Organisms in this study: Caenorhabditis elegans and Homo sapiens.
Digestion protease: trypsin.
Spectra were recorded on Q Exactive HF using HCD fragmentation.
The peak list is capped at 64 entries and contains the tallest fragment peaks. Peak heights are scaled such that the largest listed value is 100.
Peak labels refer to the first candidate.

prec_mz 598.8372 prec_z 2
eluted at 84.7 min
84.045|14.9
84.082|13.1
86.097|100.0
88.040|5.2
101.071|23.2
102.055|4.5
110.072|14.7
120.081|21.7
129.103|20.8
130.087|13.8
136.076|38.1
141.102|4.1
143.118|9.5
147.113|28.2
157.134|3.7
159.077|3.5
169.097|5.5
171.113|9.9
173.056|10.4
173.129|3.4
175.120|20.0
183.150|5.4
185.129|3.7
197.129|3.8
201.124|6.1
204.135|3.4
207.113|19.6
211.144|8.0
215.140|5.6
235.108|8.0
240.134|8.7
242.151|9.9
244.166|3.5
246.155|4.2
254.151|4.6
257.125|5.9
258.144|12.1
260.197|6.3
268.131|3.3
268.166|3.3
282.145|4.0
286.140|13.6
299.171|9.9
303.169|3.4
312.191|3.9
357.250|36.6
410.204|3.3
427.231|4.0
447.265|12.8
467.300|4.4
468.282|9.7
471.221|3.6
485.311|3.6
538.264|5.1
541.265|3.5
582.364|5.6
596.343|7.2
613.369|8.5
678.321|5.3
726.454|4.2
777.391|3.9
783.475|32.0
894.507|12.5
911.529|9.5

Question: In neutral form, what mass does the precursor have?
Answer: 1195.660 Da, which is the difference m/z − 1.00728 multiplied by 2.

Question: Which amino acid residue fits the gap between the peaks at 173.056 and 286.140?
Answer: Between the peaks lies a gap of 113.084, matching leucine or isoleucine (L/I), for which the residue mass is 113.084.

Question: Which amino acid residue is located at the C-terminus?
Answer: Lysine, i.e. K.

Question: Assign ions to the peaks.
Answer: y1 (147.113) | y2 (260.197) | y3 (357.250) | y4 (485.311) | y5 (613.369) | y6 (726.454) | y7 (783.475) | y8 (911.529) | b2 (173.056) | b3 (286.140) | b5 (471.221) | y1-18 (129.103) | y1-17 (130.087) | y4-18 (467.300) | y4-17 (468.282) | y5-17 (596.343) | y8-17 (894.507) | b3-18 (268.131) | a1 (88.040) | a3 (258.144) | GL-28 internal (143.118) | GL internal (171.113) | PL-28 internal (183.150) | PL internal (211.144) | LQ internal (242.151) | QQ internal (257.125) | GLQ internal (299.171) | QGIQ internal (427.231) | imm Q-17 (84.045) | imm K-17 (84.082) | imm L/I (86.097) | imm Q (101.071)

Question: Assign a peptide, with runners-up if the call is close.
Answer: DGLQGIQQPLK, probability 99%

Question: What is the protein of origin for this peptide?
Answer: PID domain-containing protein (CELE_R148.5, H2KZA6, Caenorhabditis elegans), residues 23 to 33.